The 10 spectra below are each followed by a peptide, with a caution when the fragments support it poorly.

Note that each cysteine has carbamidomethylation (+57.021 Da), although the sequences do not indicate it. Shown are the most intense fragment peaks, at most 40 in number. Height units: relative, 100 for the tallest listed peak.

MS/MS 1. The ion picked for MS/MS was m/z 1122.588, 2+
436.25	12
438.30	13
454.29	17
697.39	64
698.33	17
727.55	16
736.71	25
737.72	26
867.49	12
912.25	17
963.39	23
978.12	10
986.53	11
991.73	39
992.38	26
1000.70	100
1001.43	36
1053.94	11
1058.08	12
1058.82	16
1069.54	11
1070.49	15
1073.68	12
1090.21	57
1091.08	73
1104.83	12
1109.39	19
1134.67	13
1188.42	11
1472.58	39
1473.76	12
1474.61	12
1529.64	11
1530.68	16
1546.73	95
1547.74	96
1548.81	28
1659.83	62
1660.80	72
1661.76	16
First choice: GVGELKPGENQPQPDPEKVPK as its M+1 isotope
Confidence: 90%
Residues the ladder does not order: G1-K6, P7-E9, N10-Q11, P12-D15, P16-V19, P20-K21
Annotated peaks:
436.25	12	n/a
438.30	13	b5-H2O
454.29	17	y4-NH3
697.39	64	y6
698.33	17	y6 13C
727.55	16	n/a
736.71	25	n/a
737.72	26	n/a
867.49	12	b9
912.25	17	n/a
963.39	23	b10-H2O
978.12	10	n/a
986.53	11	n/a
991.73	39	n/a
992.38	26	n/a
1000.70	100	b19++
1001.43	36	n/a
1053.94	11	n/a
1058.08	12	n/a
1058.82	16	n/a
1069.54	11	n/a
1070.49	15	n/a
1073.68	12	n/a
1090.21	57	n/a
1091.08	73	n/a
1104.83	12	n/a
1109.39	19	b11
1134.67	13	y10
1188.42	11	b12-H2O
1472.58	39	n/a
1473.76	12	n/a
1474.61	12	n/a
1529.64	11	b15-NH3
1530.68	16	n/a
1546.73	95	b15
1547.74	96	b15 13C
1548.81	28	n/a
1659.83	62	y15
1660.80	72	y15 13C
1661.76	16	n/a

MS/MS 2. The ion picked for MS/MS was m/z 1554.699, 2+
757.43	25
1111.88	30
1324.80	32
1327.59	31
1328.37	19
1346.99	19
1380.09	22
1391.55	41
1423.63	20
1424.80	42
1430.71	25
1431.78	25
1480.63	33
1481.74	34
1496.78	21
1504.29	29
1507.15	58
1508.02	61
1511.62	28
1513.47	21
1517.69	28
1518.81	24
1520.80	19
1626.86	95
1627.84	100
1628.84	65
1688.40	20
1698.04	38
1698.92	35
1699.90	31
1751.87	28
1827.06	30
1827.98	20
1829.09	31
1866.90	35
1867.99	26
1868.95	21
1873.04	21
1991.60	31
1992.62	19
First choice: CTAGAPWYATSDGAAPVMMFYTPNGGWVK as its M+2 isotope
Confidence: 50%
Close rivals: CTAGAPWYATSDGAAPVMMFYTPN[+0.9840]GGWVK as its M+1 isotope [10%]
Deamidation and a 13C precursor both add about 1 Da.
Annotated peaks, taking the likeliest candidate:
757.43	25	y7
1111.88	30	n/a
1324.80	32	n/a
1327.59	31	n/a
1328.37	19	n/a
1346.99	19	n/a
1380.09	22	n/a
1391.55	41	b14-H2O
1423.63	20	y27++
1424.80	42	n/a
1430.71	25	y12
1431.78	25	y12 13C
1480.63	33	b15
1481.74	34	b15 13C
1496.78	21	n/a
1504.29	29	n/a
1507.15	58	n/a
1508.02	61	n/a
1511.62	28	y13-H2O
1513.47	21	n/a
1517.69	28	n/a
1518.81	24	n/a
1520.80	19	n/a
1626.86	95	y14
1627.84	100	y14 13C
1628.84	65	n/a
1688.40	20	n/a
1698.04	38	y15
1698.92	35	y15 13C
1699.90	31	n/a
1751.87	28	y16-NH3
1827.06	30	n/a
1827.98	20	n/a
1829.09	31	n/a
1866.90	35	n/a
1867.99	26	n/a
1868.95	21	n/a
1873.04	21	n/a
1991.60	31	n/a
1992.62	19	n/a

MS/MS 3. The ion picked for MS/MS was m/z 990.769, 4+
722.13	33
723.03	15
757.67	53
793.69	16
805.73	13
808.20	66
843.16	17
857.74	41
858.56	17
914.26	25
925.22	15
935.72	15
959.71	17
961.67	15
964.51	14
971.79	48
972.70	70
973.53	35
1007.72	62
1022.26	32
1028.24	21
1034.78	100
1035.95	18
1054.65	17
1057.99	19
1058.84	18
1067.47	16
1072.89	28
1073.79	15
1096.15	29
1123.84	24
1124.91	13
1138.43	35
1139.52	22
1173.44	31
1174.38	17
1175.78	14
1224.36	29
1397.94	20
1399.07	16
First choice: DIDFINDKLTPLAEVMTTDLVTAPEGTTADAAGALLKK as its M+1 isotope
Confidence: 85%
Close rivals: DIDFIN[+0.9840]DKLTPLAEVMTTDLVTAPEGTTADAAGALLKK [5%]
Deamidation and a 13C precursor both add about 1 Da.
Residues the ladder does not order: D1-T10, P11-E14, P24-K38
Annotated peaks, taking the likeliest candidate:
722.13	33	y15++
723.03	15	n/a
757.67	53	y16++
793.69	16	b14++
805.73	13	n/a
808.20	66	y17++
843.16	17	b15++
857.74	41	y18++
858.56	17	n/a
914.26	25	y19++
925.22	15	n/a
935.72	15	n/a
959.71	17	n/a
961.67	15	n/a
964.51	14	n/a
971.79	48	y20++
972.70	70	n/a
973.53	35	n/a
1007.72	62	n/a
1022.26	32	y21++
1028.24	21	n/a
1034.78	100	n/a
1035.95	18	n/a
1054.65	17	n/a
1057.99	19	b19-H2O++
1058.84	18	n/a
1067.47	16	b19++
1072.89	28	y22++
1073.79	15	n/a
1096.15	29	n/a
1123.84	24	b20++
1124.91	13	n/a
1138.43	35	y23++
1139.52	22	n/a
1173.44	31	b21++
1174.38	17	n/a
1175.78	14	b10
1224.36	29	n/a
1397.94	20	n/a
1399.07	16	n/a

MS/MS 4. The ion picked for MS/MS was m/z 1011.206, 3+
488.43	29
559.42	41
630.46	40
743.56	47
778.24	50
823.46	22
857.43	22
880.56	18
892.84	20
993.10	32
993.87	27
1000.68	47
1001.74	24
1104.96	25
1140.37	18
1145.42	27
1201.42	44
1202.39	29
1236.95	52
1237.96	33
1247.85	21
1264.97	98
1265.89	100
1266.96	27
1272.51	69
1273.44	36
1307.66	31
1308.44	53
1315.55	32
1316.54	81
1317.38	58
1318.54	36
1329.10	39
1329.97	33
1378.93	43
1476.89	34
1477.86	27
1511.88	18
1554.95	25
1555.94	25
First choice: AVEVPAGGAAGGPGGVAGTPSAWLGEALAALVTR as its M+1 isotope
Confidence: 90%
Residues the ladder does not order: A1-V4, P5-A9, G12-V16, A17-T19, P20-L24, G25-A27, V32-R34
Annotated peaks:
488.43	29	y4
559.42	41	y5
630.46	40	y6
743.56	47	y7
778.24	50	n/a
823.46	22	b10
857.43	22	y17++ or b22-H2O++
880.56	18	b11
892.84	20	y18++
993.10	32	n/a
993.87	27	n/a
1000.68	47	y10
1001.74	24	y10 13C
1104.96	25	y24++
1140.37	18	y25++
1145.42	27	n/a
1201.42	44	b28++
1202.39	29	n/a
1236.95	52	b29++
1237.96	33	n/a
1247.85	21	b16
1264.97	98	n/a
1265.89	100	n/a
1266.96	27	n/a
1272.51	69	b30++
1273.44	36	n/a
1307.66	31	n/a
1308.44	53	n/a
1315.55	32	n/a
1316.54	81	y30++
1317.38	58	n/a
1318.54	36	n/a
1329.10	39	b31++
1329.97	33	n/a
1378.93	43	n/a
1476.89	34	b19
1477.86	27	b19 13C
1511.88	18	n/a
1554.95	25	y15
1555.94	25	y15 13C

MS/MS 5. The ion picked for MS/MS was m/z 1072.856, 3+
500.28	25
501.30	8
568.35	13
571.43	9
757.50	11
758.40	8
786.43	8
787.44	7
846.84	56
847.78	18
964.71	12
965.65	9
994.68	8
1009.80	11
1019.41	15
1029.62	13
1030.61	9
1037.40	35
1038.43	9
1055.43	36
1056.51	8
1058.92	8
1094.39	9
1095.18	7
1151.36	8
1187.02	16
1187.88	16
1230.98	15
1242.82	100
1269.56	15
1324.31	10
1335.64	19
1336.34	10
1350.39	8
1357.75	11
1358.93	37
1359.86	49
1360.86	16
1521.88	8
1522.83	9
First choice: APSQALPGPPN[+0.9840]TDGDAAAAATAAVAGGASGEAPGQAK
Confidence: 30%
Close rivals: APSQALPGPPNTDGDAAAAATAAVAGGASGEAPGQAK as its M+1 isotope [20%]
Deamidation and a 13C precursor both add about 1 Da.
Annotated peaks, taking the likeliest candidate:
500.28	25	y5
501.30	8	y5 13C
568.35	13	b6
571.43	9	y6
757.50	11	y8 or y18++
758.40	8	n/a
786.43	8	n/a
787.44	7	n/a
846.84	56	n/a
847.78	18	n/a
964.71	12	n/a
965.65	9	n/a
994.68	8	n/a
1009.80	11	b23++
1019.41	15	n/a
1029.62	13	y12
1030.61	9	y12 13C
1037.40	35	n/a
1038.43	9	n/a
1055.43	36	n/a
1056.51	8	n/a
1058.92	8	b24++
1094.39	9	n/a
1095.18	7	n/a
1151.36	8	y27++
1187.02	16	b28++
1187.88	16	n/a
1230.98	15	b29++
1242.82	100	n/a
1269.56	15	n/a
1324.31	10	n/a
1335.64	19	n/a
1336.34	10	n/a
1350.39	8	b32-H2O++
1357.75	11	n/a
1358.93	37	b32++
1359.86	49	n/a
1360.86	16	n/a
1521.88	8	n/a
1522.83	9	n/a

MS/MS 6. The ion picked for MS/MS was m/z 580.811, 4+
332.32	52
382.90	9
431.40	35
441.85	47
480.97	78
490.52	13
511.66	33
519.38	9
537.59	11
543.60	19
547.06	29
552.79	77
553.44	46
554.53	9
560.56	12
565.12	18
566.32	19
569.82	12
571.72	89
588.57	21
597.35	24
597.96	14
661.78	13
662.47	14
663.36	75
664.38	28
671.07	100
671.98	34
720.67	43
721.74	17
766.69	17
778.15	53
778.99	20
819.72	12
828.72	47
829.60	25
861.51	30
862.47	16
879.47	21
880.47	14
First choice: HADKFGLPIITFVDTPGAYAGK as its M+2 isotope
Confidence: 90%
Residues the ladder does not order: H1-I9, G17-K22
Annotated peaks:
332.32	52	y7++
382.90	9	y8++
431.40	35	n/a
441.85	47	n/a
480.97	78	b13+++
490.52	13	b9++
511.66	33	n/a
519.38	9	n/a
537.59	11	n/a
543.60	19	n/a
547.06	29	b10++
552.79	77	b15+++
553.44	46	n/a
554.53	9	n/a
560.56	12	n/a
565.12	18	n/a
566.32	19	y6
569.82	12	n/a
571.72	89	n/a
588.57	21	b11-H2O++
597.35	24	b11++
597.96	14	n/a
661.78	13	n/a
662.47	14	n/a
663.36	75	y7
664.38	28	y7 13C
671.07	100	b12++
671.98	34	n/a
720.67	43	b13++
721.74	17	n/a
766.69	17	n/a
778.15	53	b14++
778.99	20	n/a
819.72	12	n/a
828.72	47	b15++
829.60	25	n/a
861.51	30	y9-H2O
862.47	16	y9-H2O 13C
879.47	21	y9
880.47	14	y9 13C

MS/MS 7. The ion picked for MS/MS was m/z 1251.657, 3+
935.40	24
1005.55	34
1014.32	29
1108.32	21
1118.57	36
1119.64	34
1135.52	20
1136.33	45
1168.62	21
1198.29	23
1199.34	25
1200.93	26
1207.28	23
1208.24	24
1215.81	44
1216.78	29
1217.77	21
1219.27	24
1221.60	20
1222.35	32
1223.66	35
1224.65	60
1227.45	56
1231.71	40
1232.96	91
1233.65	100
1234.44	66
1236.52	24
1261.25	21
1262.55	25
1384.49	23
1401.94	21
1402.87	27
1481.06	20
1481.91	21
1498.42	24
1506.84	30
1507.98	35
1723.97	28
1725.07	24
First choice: LATSCAPAVLAALLQGWGTPAEAVAVLDQSEELIER as its M+3 isotope
Confidence: 60%
Annotated peaks:
935.40	24	n/a
1005.55	34	n/a
1014.32	29	y19++
1108.32	21	n/a
1118.57	36	y9
1119.64	34	n/a
1135.52	20	y21++
1136.33	45	n/a
1168.62	21	n/a
1198.29	23	n/a
1199.34	25	n/a
1200.93	26	n/a
1207.28	23	n/a
1208.24	24	n/a
1215.81	44	n/a
1216.78	29	n/a
1217.77	21	n/a
1219.27	24	n/a
1221.60	20	b13-H2O
1222.35	32	n/a
1223.66	35	n/a
1224.65	60	n/a
1227.45	56	n/a
1231.71	40	y10
1232.96	91	n/a
1233.65	100	n/a
1234.44	66	n/a
1236.52	24	n/a
1261.25	21	n/a
1262.55	25	n/a
1384.49	23	n/a
1401.94	21	y12
1402.87	27	n/a
1481.06	20	y28-H2O++ or b15
1481.91	21	b30++
1498.42	24	n/a
1506.84	30	n/a
1507.98	35	n/a
1723.97	28	b17 or b34++
1725.07	24	n/a

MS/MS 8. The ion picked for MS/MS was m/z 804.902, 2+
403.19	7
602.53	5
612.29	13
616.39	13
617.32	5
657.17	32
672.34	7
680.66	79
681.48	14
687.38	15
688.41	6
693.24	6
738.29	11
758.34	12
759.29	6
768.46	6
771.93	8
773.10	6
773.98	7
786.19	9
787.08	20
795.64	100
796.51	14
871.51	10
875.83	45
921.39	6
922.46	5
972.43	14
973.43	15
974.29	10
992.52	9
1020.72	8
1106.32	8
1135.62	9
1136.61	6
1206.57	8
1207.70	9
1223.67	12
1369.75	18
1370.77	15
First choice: HTYAYTLAAGGVGGGGR as its M+1 isotope
Confidence: 99%
Residues the ladder does not order: H1-T2, G10-V12, G13-R17
Annotated peaks:
403.19	7	y5
602.53	5	n/a
612.29	13	n/a
616.39	13	y8
617.32	5	y8 13C
657.17	32	n/a
672.34	7	n/a
680.66	79	n/a
681.48	14	n/a
687.38	15	y9
688.41	6	y9 13C
693.24	6	n/a
738.29	11	n/a
758.34	12	y10
759.29	6	y10 13C
768.46	6	n/a
771.93	8	n/a
773.10	6	n/a
773.98	7	n/a
786.19	9	n/a
787.08	20	n/a
795.64	100	prec-H2O++
796.51	14	n/a
871.51	10	y11
875.83	45	n/a
921.39	6	b8
922.46	5	n/a
972.43	14	y12
973.43	15	n/a
974.29	10	n/a
992.52	9	b9
1020.72	8	n/a
1106.32	8	n/a
1135.62	9	y13
1136.61	6	y13 13C
1206.57	8	y14
1207.70	9	n/a
1223.67	12	n/a
1369.75	18	y15
1370.77	15	y15 13C

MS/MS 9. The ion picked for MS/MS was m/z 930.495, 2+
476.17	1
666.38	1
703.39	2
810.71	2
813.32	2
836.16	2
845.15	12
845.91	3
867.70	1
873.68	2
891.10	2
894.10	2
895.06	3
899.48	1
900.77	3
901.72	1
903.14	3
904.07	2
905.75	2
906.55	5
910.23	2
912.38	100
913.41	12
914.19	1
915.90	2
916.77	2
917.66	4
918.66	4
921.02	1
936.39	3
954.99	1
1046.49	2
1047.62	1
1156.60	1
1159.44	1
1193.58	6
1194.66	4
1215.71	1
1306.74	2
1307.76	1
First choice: GLPVDALFEDVNILDTK as its M+1 isotope
Confidence: 99%
Residues the ladder does not order: G1-L2, P3-L7, D10-K17
Annotated peaks:
476.17	1	n/a
666.38	1	n/a
703.39	2	n/a
810.71	2	n/a
813.32	2	n/a
836.16	2	n/a
845.15	12	y15++
845.91	3	n/a
867.70	1	n/a
873.68	2	n/a
891.10	2	n/a
894.10	2	n/a
895.06	3	n/a
899.48	1	n/a
900.77	3	n/a
901.72	1	n/a
903.14	3	n/a
904.07	2	n/a
905.75	2	n/a
906.55	5	n/a
910.23	2	n/a
912.38	100	n/a
913.41	12	n/a
914.19	1	n/a
915.90	2	n/a
916.77	2	n/a
917.66	4	y8
918.66	4	n/a
921.02	1	n/a
936.39	3	n/a
954.99	1	n/a
1046.49	2	y9
1047.62	1	y9 13C
1156.60	1	n/a
1159.44	1	n/a
1193.58	6	y10
1194.66	4	y10 13C
1215.71	1	n/a
1306.74	2	n/a
1307.76	1	n/a

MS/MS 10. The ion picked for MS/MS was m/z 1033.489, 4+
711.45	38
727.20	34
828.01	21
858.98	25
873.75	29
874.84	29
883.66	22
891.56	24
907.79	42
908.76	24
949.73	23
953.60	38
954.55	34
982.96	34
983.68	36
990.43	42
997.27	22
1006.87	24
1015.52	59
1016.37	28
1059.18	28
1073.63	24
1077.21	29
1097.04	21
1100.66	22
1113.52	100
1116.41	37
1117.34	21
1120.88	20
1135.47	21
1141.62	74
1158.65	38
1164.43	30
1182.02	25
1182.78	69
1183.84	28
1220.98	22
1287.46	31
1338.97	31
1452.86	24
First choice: LWQSRPPYYETSGSIMSDTDPHQPITLEGLSMMFGR as its M+3 isotope
Confidence: 90%
Residues the ladder does not order: L1-P6, P7-T11, S12-I15, S17-D18, D20-P21, H22-R36
Annotated peaks:
711.45	38	b11++
727.20	34	n/a
828.01	21	n/a
858.98	25	y15++
873.75	29	n/a
874.84	29	n/a
883.66	22	b15++
891.56	24	n/a
907.79	42	n/a
908.76	24	n/a
949.73	23	n/a
953.60	38	n/a
954.55	34	n/a
982.96	34	n/a
983.68	36	n/a
990.43	42	n/a
997.27	22	n/a
1006.87	24	n/a
1015.52	59	y18++
1016.37	28	n/a
1059.18	28	n/a
1073.63	24	n/a
1077.21	29	n/a
1097.04	21	n/a
1100.66	22	b19++
1113.52	100	n/a
1116.41	37	y20++
1117.34	21	n/a
1120.88	20	y30+++
1135.47	21	n/a
1141.62	74	n/a
1158.65	38	n/a
1164.43	30	n/a
1182.02	25	y21++
1182.78	69	n/a
1183.84	28	n/a
1220.98	22	n/a
1287.46	31	n/a
1338.97	31	b23++ or y35+++
1452.86	24	n/a

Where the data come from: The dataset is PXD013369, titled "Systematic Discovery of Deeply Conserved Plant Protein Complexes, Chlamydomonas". Taxonomy: Chlamydomonas reinhardtii. Digestion enzyme: trypsin. The fragment scans are low resolution (about ±0.5 m/z).